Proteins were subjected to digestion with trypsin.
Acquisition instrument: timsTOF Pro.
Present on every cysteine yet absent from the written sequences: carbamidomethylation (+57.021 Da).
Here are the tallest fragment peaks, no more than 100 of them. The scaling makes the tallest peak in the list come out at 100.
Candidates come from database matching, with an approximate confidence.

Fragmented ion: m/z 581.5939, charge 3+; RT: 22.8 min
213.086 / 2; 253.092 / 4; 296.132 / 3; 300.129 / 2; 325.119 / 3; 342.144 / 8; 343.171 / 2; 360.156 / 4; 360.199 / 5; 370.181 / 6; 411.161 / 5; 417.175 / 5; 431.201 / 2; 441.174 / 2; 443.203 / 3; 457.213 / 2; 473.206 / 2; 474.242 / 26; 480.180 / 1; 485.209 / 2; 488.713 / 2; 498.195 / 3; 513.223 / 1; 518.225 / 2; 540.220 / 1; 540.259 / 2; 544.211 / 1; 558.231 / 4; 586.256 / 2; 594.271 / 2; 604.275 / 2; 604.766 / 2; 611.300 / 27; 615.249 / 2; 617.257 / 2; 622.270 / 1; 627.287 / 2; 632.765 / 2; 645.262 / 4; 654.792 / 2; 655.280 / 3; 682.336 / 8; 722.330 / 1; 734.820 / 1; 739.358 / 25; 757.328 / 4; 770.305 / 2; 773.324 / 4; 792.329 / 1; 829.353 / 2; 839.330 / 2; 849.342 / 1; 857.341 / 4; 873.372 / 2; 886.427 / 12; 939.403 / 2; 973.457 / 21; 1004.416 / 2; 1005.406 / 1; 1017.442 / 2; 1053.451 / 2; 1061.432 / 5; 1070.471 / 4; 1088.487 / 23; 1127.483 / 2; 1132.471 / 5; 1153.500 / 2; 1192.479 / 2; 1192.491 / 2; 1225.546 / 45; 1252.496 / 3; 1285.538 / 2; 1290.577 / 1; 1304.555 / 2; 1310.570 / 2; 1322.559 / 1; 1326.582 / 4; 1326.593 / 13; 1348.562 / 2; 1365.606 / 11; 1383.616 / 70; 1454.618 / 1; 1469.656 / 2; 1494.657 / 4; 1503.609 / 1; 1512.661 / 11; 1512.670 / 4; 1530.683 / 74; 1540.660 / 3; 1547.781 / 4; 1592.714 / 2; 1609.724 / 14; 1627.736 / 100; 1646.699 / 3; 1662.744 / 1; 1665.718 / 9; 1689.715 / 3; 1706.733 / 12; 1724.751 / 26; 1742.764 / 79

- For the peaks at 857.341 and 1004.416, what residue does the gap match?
  Between the peaks lies a gap of 147.075, matching phenylalanine (F), for which the residue mass is 147.068.

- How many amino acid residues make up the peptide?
  Its length is 16 residues.

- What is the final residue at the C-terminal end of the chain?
  Arginine, symbol R.

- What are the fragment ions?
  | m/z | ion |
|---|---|
| 360.199 | y3 +NAR |
| 474.242 | y4 +N |
| 611.300 | y5 +H |
| 682.336 | y6 +A |
| 739.358 | y7 +G |
| 370.181 | y7^2 |
| 886.427 | y8 +F |
| 973.457 | y9 +S |
| 1088.487 | y10 +D |
| 1225.546 | y11 +H |
| 1326.593 | y12 +T |
| 1383.616 | y13 +G |
| 1530.683 | y14 +F |
| 1627.736 | y15 +P |
| 213.086 | b2 +DP |
| 360.156 | b3 +F |
| 417.175 | b4 +G |
| 518.225 | b5 +T |
| 655.280 | b6 +H |
| 770.305 | b7 +D |
| 857.341 | b8 +S |
| 1004.416 | b9 +F |
| 1061.432 | b10 +G |
| 1132.471 | b11 +A |
| 343.171 | y3-NH3 |
| 457.213 | y4-NH3 |
| 594.271 | y5-NH3 |
| 722.330 | y7-NH3 |
| 1070.471 | y10-H2O |
| 604.275 | y11-H2O^2 |
| 604.766 | y11-NH3^2 |
| 654.792 | y12-H2O^2 |
| 1365.606 | y13-H2O |
| 1512.670 | y14-H2O |
| 757.328 | y14-NH3^2 |
| 1609.724 | y15-H2O |
| 342.144 | b3-H2O |
| 839.330 | b8-H2O |
| 627.287 | a6 |
| 1742.764 | precursor |
| 253.092 | internal-HD |
| 300.129 | internal-NNA |
| 411.161 | internal-GTHD |
| 441.174 | internal-THDS |
| 443.203 | internal-FGTH |
| 540.259 | internal-PFGTH |

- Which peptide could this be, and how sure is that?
  1. DPFGTHDSFGAHNNAR | near certain, 99%

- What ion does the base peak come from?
  m/z 1627.736 corresponds to y15, i.e. the last 15 residues (PFGTHDSFGAHNNAR), charge 1+.